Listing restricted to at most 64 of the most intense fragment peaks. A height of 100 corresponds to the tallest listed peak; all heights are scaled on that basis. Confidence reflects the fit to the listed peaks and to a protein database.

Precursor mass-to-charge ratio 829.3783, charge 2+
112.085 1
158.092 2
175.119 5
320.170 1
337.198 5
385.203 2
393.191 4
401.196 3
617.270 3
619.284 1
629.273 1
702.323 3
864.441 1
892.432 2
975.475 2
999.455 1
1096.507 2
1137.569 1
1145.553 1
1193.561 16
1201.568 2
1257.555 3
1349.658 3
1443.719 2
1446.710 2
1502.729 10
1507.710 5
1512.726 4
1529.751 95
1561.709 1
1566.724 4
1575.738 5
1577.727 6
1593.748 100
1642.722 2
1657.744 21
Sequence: M(+15.99)PRPPPAEM(+15.99)PESMR (good, 90%)
Mass error: -0.1 ppm; Matched intensity: 25%; Bond coverage: 5 of 13; Measured neutral mass: 1656.742 Da; Residues whose order the peaks leave open: M1-R3, P4-E8, P10-E11, S12-M13
Ions assigned: 175.119 = y1; 393.191 = y3; 619.284 = y5; 1257.555 = y11; 401.196 = b3; 892.432 = b8; 158.092 = y1-NH3; 702.323 = y6-CH4SO; 999.455 = y9-CH4SO; 1096.507 = y10-CH4SO; 1193.561 = y11-CH4SO; 1349.658 = y12-CH4SO; 1446.710 = y13-CH4SO; 337.198 = b3-CH4SO; 975.475 = b9-CH4SO; 1201.568 = b11-CH4SO; 864.441 = a8; 1657.744 = precursor; 112.085 = imm. R-NH3

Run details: Species listed for the study: Spodoptera frugiperda and Trichoplusia ni. For digestion, trypsin was used. Fragments with a clear isotope pattern were recalculated as singly charged ions.